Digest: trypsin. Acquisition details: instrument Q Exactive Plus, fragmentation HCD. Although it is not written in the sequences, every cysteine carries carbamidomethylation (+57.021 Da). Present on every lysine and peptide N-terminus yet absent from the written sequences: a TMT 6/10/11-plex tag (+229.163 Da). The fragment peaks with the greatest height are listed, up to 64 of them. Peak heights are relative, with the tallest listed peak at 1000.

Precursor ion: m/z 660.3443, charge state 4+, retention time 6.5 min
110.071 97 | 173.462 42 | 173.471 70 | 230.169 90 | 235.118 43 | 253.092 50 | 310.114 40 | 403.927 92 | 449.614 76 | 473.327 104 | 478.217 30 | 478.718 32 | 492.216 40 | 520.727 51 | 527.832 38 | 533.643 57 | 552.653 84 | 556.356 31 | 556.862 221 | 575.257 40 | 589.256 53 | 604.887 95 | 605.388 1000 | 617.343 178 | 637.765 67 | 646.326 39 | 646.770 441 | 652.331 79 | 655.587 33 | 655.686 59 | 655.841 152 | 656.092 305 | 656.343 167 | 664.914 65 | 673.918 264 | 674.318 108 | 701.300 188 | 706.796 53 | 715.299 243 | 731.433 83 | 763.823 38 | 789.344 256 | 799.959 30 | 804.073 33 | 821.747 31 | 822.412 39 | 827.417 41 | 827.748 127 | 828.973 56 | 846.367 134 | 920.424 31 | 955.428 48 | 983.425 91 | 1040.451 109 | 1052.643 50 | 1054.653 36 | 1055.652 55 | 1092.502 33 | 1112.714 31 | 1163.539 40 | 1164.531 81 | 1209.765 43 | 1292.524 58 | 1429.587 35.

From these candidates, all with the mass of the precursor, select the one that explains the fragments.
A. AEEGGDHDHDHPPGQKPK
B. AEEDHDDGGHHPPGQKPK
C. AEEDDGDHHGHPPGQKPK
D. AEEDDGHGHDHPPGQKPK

D.

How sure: confident
Peak identities: 605.39 y7(2+), 646.77 b10(2+), 656.09 p-NH3(4+), 673.92 y8(2+), 789.34 b5, 715.30 b11(2+), 556.86 y6(2+), 617.34 y13(3+), 656.34 p-NH3(4+) 13C, 655.84 p-H2O(4+), 846.37 b6, 1040.45 b8, 674.32 b4, 473.33 y2, 110.07 imm. H, 403.93 y7(3+), 983.43 b7, 230.17 tag ion, 552.65 y11(3+), 731.43 y9(2+), 449.61 y8(3+), 637.77 b10-H2O(2+), 655.69 y14(3+), 1292.52 b10, 533.64 y10(3+), 589.26 b9(2+), 520.73 b8(2+), 253.09 int. HD, 955.43 a7, 1209.77 y7, 235.12 int. HP, 310.11 int. DGH, 492.22 b7(2+), 646.33 a4, 763.82 b12(2+), 1429.59 b11, 1112.71 y6, 799.96 y10(2+)